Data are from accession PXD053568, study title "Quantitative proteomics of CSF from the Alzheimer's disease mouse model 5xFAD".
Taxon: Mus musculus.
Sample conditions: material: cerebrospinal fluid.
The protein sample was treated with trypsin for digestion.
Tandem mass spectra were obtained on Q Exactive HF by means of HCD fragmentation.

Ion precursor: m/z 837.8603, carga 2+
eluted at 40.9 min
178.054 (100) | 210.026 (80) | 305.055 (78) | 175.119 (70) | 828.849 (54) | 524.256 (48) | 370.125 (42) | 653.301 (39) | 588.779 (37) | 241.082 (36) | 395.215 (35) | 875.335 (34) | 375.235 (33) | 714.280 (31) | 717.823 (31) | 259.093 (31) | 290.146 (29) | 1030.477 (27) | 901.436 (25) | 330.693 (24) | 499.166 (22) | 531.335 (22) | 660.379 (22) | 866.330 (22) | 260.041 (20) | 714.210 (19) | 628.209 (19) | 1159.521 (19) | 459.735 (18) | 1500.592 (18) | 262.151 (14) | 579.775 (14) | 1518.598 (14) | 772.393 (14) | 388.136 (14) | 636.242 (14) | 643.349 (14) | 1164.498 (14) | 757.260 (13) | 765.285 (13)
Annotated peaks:
* 175.119 = y1+
* 262.151 = y2+
* 375.235 = y3+
* 531.335 = y4+
* 660.379 = y5+
* 395.215 = y6++
* 459.735 = y7++
* 524.256 = y8++
* 588.779 = y9++
* 653.301 = y10++
* 717.823 = y11++
* 241.082 = b2+
* 370.125 = b3+
* 499.166 = b4+
* 628.209 = b5+
* 757.260 = b6+
* 1500.592 = b12+
* 643.349 = y5-NH3+
* 772.393 = y6-NH3+
* 901.436 = y7-NH3+
* 1030.477 = y8-NH3+
* 1159.521 = y9-NH3+
* 579.775 = y9-H2O++
* 828.849 = parent-H2O++
* 259.093 = int(EE)
* 388.136 = int(EEE)
Top candidate: [Gln->pyro-Glu]-QEEEEEEEERLSR
Match confidence: 0.99
Alternatives: -
Mods: cyclisation to pyroglutamate on the N-terminus
Theoretical neutral mass: 1673.7017 Da
Bond coverage: 11 of 12
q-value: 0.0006
Species: Mus musculus
Neutral mass: 1673.706 Da
Order not fixed by the main ion series: Q1-E2